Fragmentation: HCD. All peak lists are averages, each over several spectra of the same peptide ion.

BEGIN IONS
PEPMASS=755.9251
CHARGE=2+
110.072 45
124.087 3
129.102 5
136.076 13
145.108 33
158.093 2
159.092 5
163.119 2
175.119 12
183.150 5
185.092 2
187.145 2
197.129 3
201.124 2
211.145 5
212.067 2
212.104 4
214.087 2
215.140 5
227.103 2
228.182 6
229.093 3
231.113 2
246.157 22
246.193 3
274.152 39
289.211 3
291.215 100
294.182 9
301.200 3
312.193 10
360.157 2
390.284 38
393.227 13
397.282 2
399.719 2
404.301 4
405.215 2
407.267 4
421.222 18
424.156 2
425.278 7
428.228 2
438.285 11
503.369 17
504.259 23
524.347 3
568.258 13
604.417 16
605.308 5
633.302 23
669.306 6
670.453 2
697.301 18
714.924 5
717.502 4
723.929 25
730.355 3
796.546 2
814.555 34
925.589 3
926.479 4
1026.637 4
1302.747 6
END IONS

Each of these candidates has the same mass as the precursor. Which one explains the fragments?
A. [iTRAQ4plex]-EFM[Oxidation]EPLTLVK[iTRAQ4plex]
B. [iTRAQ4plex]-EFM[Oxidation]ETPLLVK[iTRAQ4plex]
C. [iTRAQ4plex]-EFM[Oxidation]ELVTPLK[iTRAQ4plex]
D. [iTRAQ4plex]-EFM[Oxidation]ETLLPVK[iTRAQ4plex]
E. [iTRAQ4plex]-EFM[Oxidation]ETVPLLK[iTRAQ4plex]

It is A, [iTRAQ4plex]-EFM[Oxidation]EPLTLVK[iTRAQ4plex]. b and y ions that find a matching peak: 10 for A, 8 for B, 7 for C, 7 for D and 7 for E.

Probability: 0.99
Ions assigned:
291.215  y1
274.152  b1
390.284  y2
814.555  y6
145.108  whole tag
723.929  parent-CH4SO^2
633.302  b4-CH4SO
504.259  b3-CH4SO
246.157  a1
697.301  b4
421.222  b2
503.369  y3
604.417  y4
568.258  b3
393.227  a2
312.193  PLT internal
294.182  PLT-H2O internal
425.278  PLTL internal
669.306  a4
211.145  PL internal
183.150  PL-CO internal
215.140  LT internal
1026.637  y8-CH4SO
717.502  y5
730.355  b5-CH4SO
197.129  LT-H2O internal
524.347  PLTLV internal
925.589  y7-H2O
796.546  y6-H2O
227.103  EP internal
187.145  LT-CO internal
424.156  FM[Oxidation]E internal